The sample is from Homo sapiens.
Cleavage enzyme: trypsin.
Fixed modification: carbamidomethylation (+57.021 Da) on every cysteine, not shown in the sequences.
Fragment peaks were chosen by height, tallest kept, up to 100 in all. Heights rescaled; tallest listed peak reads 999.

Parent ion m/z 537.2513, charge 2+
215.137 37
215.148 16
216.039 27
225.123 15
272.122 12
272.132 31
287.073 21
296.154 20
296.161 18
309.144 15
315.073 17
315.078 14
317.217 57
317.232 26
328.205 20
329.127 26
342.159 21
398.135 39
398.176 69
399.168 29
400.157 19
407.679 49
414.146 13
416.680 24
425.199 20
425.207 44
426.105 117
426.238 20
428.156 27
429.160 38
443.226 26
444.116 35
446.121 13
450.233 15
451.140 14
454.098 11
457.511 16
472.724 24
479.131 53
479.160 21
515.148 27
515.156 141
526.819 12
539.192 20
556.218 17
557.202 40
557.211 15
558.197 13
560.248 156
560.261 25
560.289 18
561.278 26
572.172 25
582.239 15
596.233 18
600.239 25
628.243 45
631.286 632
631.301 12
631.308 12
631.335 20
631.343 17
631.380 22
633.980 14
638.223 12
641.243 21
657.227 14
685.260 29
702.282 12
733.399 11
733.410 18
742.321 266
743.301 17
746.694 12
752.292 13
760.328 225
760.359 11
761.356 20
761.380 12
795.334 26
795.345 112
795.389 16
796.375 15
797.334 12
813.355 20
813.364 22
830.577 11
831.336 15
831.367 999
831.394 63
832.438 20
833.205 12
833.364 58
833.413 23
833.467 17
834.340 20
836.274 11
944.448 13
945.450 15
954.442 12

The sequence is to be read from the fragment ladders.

In neutral form, the 2+ precursor at m/z 537.2513 has a mass of 1072.488 Da.

For the y series, read from the C-terminus and start from water plus a proton (19.018):
y ion 317.217: +298.199 = a stretch that the mass alone does not identify
y ion 560.248: +243.031 = Y(+79.97)
y ion 631.286: +71.038 = A
y ion 760.328: +129.042 = E
y ion 831.367: +71.039 = A
y ion 944.448: +113.081 = L/I
The last y ion falls 129.05 short of MH+, which corresponds to E

Partial sequence: ELAEAY[+79.9663]<gap 298.199>. L stands for leucine or isoleucine, which have the same mass.

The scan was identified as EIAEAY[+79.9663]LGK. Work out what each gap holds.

Gap 298.199 -> LGK (298.200)
Peptide mass: 1072.484 Da (calculated).

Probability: 99%
Ion assignments: y7 = 831.367, y5 = 631.286, y6-H2O = 742.321, y6 = 760.328, y4 = 560.248, internal-AEAY[+79.9663] = 515.156, internal-EAY[+79.9663]-H2O = 426.105, y3 = 317.217, internal-EAY[+79.9663]L = 557.202, a2 = 215.137, internal-EAY[+79.9663] = 444.116, internal-AY[+79.9663]L = 428.156, y8++ = 472.724, b4-H2O = 425.199, y7-H2O = 813.355, b3-H2O = 296.161, internal-AY[+79.9663] = 315.073, y6-NH3 = 743.301, y8 M+1 = 945.450, b2-H2O = 225.123, y8 = 944.448, internal-Y[+79.9663]LG = 414.146, internal-AEA = 272.122